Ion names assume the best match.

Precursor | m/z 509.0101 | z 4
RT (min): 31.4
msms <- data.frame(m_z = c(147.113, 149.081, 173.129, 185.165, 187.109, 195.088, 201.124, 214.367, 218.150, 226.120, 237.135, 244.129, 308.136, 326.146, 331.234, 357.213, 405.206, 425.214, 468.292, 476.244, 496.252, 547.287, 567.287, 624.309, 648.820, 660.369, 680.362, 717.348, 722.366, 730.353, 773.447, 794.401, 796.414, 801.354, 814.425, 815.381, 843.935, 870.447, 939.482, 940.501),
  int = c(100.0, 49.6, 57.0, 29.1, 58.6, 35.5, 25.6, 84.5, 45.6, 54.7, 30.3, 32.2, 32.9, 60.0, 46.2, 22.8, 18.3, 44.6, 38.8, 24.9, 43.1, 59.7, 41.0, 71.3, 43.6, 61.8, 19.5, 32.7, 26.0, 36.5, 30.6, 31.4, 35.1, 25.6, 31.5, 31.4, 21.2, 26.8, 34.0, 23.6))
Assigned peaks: 147.113 (y1), 201.124 (y2-NH3), 218.150 (y2), 308.136 (b3-H2O), 326.146 (b3), 331.234 (y3), 425.214 (b4), 468.292 (y4), 496.252 (b5), 567.287 (y10++), 624.309 (b6), 648.820 (y11++), 939.482 (y8)
Peptide matches: {"TSHVAQIYGHEDNIHLAK": "99%"}
Modified residues: none
Elemental formula: C89H137N27O28
Error: -0.7 ppm
Explained intensity: 39%
Protein's organism: Plasmodium falciparum
Observed mass: 2032.011 Da
Residues the ladder does not order: T1-H3, G9-H10, E11-I14

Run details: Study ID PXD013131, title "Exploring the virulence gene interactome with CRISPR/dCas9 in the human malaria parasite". organism=Plasmodium falciparum 3D7. Sample details: strain: 3D7. Peptides were generated by digestion with trypsin. The fragmentation method was HCD, and the measurements were made on Q Exactive HF-X.